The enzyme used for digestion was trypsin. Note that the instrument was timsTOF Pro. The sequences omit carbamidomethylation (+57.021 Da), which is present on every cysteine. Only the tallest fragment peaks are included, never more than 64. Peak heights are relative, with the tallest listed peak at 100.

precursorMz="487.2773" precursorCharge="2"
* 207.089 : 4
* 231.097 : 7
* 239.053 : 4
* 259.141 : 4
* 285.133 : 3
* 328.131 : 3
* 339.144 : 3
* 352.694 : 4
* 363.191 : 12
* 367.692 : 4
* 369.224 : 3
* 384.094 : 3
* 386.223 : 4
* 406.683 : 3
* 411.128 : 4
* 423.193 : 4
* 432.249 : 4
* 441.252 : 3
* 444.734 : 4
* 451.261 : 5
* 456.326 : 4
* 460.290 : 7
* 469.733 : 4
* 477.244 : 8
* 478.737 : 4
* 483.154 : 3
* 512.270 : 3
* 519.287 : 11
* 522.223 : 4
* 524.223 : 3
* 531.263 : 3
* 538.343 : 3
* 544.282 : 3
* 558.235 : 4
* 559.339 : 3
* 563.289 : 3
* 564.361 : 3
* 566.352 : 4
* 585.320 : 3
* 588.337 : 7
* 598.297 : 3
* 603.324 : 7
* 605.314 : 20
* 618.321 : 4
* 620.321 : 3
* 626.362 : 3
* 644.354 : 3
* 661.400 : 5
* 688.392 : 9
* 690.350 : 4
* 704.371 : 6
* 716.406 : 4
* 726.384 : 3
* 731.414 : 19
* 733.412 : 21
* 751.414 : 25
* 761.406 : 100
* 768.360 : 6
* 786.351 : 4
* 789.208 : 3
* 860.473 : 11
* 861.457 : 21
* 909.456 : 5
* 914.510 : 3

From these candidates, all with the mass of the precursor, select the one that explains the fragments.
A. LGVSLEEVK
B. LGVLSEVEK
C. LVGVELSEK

Answer: C (LVGVELSEK). Match counts for b and y ions: 3 for A, 3 for B and 6 for C.

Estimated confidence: probable
Fragment annotation: y6++ 352.69, y3 363.19, y5 605.31, y6 704.37, y7 761.41, y8 860.47